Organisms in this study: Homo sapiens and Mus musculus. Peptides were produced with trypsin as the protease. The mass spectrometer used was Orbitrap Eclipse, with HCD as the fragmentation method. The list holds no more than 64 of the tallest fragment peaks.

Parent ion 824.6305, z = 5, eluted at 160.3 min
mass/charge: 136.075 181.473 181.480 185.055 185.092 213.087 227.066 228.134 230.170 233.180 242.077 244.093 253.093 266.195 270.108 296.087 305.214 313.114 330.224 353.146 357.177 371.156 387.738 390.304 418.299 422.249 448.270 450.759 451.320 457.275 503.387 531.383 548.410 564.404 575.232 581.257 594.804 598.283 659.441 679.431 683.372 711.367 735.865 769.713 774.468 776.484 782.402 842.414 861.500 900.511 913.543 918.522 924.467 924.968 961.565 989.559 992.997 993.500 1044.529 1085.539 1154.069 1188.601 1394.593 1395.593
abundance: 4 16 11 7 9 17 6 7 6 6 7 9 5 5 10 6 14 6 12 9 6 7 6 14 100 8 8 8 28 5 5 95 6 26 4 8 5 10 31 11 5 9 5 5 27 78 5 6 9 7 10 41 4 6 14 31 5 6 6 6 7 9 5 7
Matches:
1. [+304.2071]-LLQDSGAPDGTLNIIHGQHDAVNFIC[+57.0215]DHPDIK[+304.2071] [very strong, 99%]
Modifications: a TMTpro tag on the N-terminus, carbamidomethylation on C26 and a TMTpro tag on K32
Theoretical neutral mass: 4118.1141 Da
Precursor mass error: +0.5 ppm
Cleavages seen: 17 of 31
Protein: Methylmalonate-semialdehyde/malonate-semialdehyde dehydrogenase [acylating], mitochondrial (Aldh6a1, Q9EQ20)
Protein positions: 224-255
Stretches of unproven order: P8-I15, G17-Q18, D20-I25, C26-D27
Peak labels: y1 = 451.320, y2 = 564.404, y3 = 679.431, y4 = 776.484, y5 = 913.543, y5²⁺ = 457.275, y7 = 1188.601, y7²⁺ = 594.804, y13²⁺ = 924.467, y14²⁺ = 992.997, y16²⁺ = 1085.539, y17²⁺ = 1154.069, y17³⁺ = 769.713, b1 = 418.299, b2 = 531.383, b3 = 659.441, b4 = 774.468, b5 = 861.500, b6 = 918.522, b7 = 989.559, y5-H2O²⁺ = 448.270, b6-H2O = 900.511, a1 = 390.304, a2 = 503.387, a7 = 961.565, int PD-CO = 185.092, int PD = 213.087, int LN = 228.134, int QD = 244.093, int HD = 253.093, int PDG = 270.108, int LQD = 357.177, int PDGT = 371.156, int PDGTLN = 598.283, whole tag = 305.214, y13²⁺ isotope = 924.968, y14²⁺ isotope = 993.500